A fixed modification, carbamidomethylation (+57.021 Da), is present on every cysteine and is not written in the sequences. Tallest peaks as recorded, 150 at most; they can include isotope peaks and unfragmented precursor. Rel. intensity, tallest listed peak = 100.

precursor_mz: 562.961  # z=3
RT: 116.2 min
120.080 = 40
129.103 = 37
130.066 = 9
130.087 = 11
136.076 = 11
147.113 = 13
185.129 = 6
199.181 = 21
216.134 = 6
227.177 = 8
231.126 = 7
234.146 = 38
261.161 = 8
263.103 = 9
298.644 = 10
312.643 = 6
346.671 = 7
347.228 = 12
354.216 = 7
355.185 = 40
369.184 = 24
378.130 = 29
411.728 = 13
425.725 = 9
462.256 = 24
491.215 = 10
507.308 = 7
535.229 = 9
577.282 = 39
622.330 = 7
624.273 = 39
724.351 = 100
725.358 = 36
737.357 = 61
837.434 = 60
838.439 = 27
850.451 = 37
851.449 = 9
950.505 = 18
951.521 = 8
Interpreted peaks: 724.351 is y6, 737.357 is b7, 837.434 is y7, 120.080 is imm. F, 577.282 is y5, 624.273 is b6, 234.146 is y2, 850.451 is b8, 129.103 is y1-H2O, 725.358 is y6 M+1, 378.130 is int. FDD, 838.439 is y7 M+1, 462.256 is y4, 369.184 is b7²⁺, 199.181 is int. LI-CO, 950.505 is y8, 147.113 is y1, 347.228 is y3, 130.087 is y1-NH3, 491.215 is int. IFDD, 535.229 is b5-H2O, 851.449 is b8 M+1, 425.725 is b8²⁺, 263.103 is int. FD, 227.177 is int. LI, 261.161 is int. IF, 312.643 is b6²⁺, 216.134 is y2-H2O, 185.129 is int. AL
First choice: DN[Deamidated]GKHALIIFDDLSK
Certainty: fairly confident, 95%
PTMs: deamidation on N2
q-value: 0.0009
Observed mass: 1685.861 Da
Order taken from the database: D1-A6

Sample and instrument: Biological source: Caenorhabditis elegans. Sample details: material: whole animals, neuronal proteins labelled by TurboID; genotype: pkc-1(nj3) loss of function; pan-neuronal TurboID; time: young adult; extract: streptavidin-enriched proteins, total peptides. Digestion: trypsin. The fragmentation method was HCD, and the measurements were made on Q Exactive HF.